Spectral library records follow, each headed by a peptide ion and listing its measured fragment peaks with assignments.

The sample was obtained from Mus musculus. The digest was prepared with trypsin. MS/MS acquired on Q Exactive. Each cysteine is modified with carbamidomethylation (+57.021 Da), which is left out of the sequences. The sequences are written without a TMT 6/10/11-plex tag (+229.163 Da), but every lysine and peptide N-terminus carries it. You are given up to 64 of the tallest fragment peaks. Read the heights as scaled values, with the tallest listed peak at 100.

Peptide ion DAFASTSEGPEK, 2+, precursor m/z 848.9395
113.208 13
147.297 12
199.688 14
224.201 13
230.171 82 cleaved tag
273.214 15
345.199 62 b1
376.278 82 y1
388.241 17 a2
392.625 17
416.235 40 b2
563.301 65 b3
602.371 27 y3
634.345 24 b4
659.396 100 y4
721.375 50 b5
770.398 17
788.443 23 y5
790.906 19
822.424 25 b6
830.930 19
839.941 76 p-18^2
840.965 20
875.464 24 y6
895.816 17
909.465 18 b7
976.511 32 y7
1020.494 27 b8-18
1038.502 49 b8
1063.544 53 y8
1134.578 30 y9
1281.661 20 y10
1352.684 29 y11
1539.749 45
1541.757 53
Posterior probability: 99%

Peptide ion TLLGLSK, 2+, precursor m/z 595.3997
102.056 17
115.087 11
120.081 13
136.076 97
175.120 30
176.160 10
188.161 12
226.119 11
230.170 100 cleaved tag
245.078 9
248.181 12
277.679 8
279.099 12
285.010 8
286.193 17
287.008 8
299.065 10
301.246 8
303.224 9 a1
317.203 7
331.218 37 b1
341.708 11
343.253 19
355.072 14
357.070 15
376.276 52 y1
401.288 15
433.297 19
444.304 37 b2
457.297 77
463.307 39 y2
477.324 10
489.364 8
490.319 34
556.368 29
557.385 26 b3
573.389 9
576.393 10 y3
586.397 26 p-18^2
591.372 16
614.407 17 b4
633.416 54 y4
644.400 7
682.412 13
695.315 41
719.430 36
727.499 14 b5
728.491 10 y5-18
746.497 33 y5
792.404 21
808.401 15
811.453 38
859.581 20 y6
860.567 8
882.499 7
960.624 17
971.459 14
974.510 12
997.526 16
1030.618 8
1031.660 32
1032.666 73
1034.685 42
1036.665 11
Posterior probability: 99%

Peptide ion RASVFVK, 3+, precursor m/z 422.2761
102.056 8
110.072 22
120.081 54 imm(F)
171.113 6
175.120 10
193.640 9 b1^2
215.161 6
219.150 12
230.171 66 cleaved tag
248.181 10
250.164 5
257.171 5
258.677 10
272.674 15 b3^2
273.213 7
291.184 8
301.210 4
308.211 22
313.244 4
322.208 5 b4^2
367.230 8
375.235 5
376.276 100 y1
381.745 15
394.265 5
395.743 21 b5^2
412.273 8
416.274 12 p-18^3
416.609 13 p-18^3 iso1
431.282 5
440.284 5 y6^2
445.276 5 b6^2
454.282 15
458.311 7
473.337 5
474.297 6
475.346 50 y2
478.273 9
489.364 7
492.269 14
496.273 12
509.302 6
518.329 7
527.315 25 b3-17
529.349 8
545.843 5
546.338 5
553.849 18
554.350 44
556.819 10
570.355 5
575.353 22
586.413 5
598.389 5
615.413 5 a4
622.414 27 y3
626.383 26 b4-17
643.410 7 b4
658.391 7
674.423 7
731.442 23
773.454 10 b5-17
790.479 8 b5
889.558 5
Posterior probability: 95%

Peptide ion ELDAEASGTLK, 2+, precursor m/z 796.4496
117.059 3
138.397 3
140.265 3
175.119 4
188.160 4
230.171 67 cleaved tag
278.587 3
301.210 4
331.218 16 a1
359.214 50 b1
359.254 4 y1-17
375.278 5
376.277 53 y1
459.090 4
472.298 23 b2
489.365 17 y2
505.323 5
515.337 6
543.338 5
586.323 6
587.325 100 b3
590.410 11 y3
620.458 4
647.436 20 y4
658.365 18 b4
734.466 27 y5
759.409 9 a5
771.451 5
774.430 8
774.941 10
778.435 4
787.415 57 b5
787.955 27
805.499 38 y6
823.996 5
858.443 25 b6
934.542 15 y7
945.476 8 b7
1002.499 8 b8
1005.582 58 y8
1007.578 6
1017.545 4
1059.531 4
1103.546 14 b9
1120.606 20 y9
1216.619 11 b10
1233.685 22 y10
1362.734 11
1363.701 8
1416.768 6
1417.764 7
1433.796 17
1434.774 42
1435.767 46
Posterior probability: 99%

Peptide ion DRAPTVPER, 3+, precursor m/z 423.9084
112.087 8 imm(R-17)
115.087 5
116.071 8
149.024 7
158.093 10 y1-17
175.119 75 y1
199.108 5
201.111 5 y3^2
227.103 6
230.170 10 cleaved tag
247.197 31
248.181 4
251.153 25 b2^2
272.675 8
278.024 5
286.671 5 b3^2
308.191 7
322.190 12
323.815 13
341.826 4
343.712 21
345.198 5 b1
367.769 4
368.767 5
371.724 5
379.202 4
379.704 100
380.746 8
384.189 7 y3-17
385.721 8 b5^2
399.245 5
401.215 28 y3
406.718 11
409.234 15
413.241 5
416.262 4
417.905 6 p-18^3
418.238 9 p-17^3
421.259 16
428.230 6
435.256 21 b6^2
463.265 8 y8^2
470.780 5
484.275 11 b2-17
496.286 5
497.304 4
500.283 8 y4
513.315 57
527.313 4
534.307 11
534.806 11
543.335 4
548.304 24 b8^2
555.311 19 b3-17
556.306 10
556.799 14
557.301 21
601.335 7 y5
672.378 5
690.366 5
698.384 13 y6
735.402 5
753.411 6 b5-17
769.421 7 y7
Posterior probability: 99%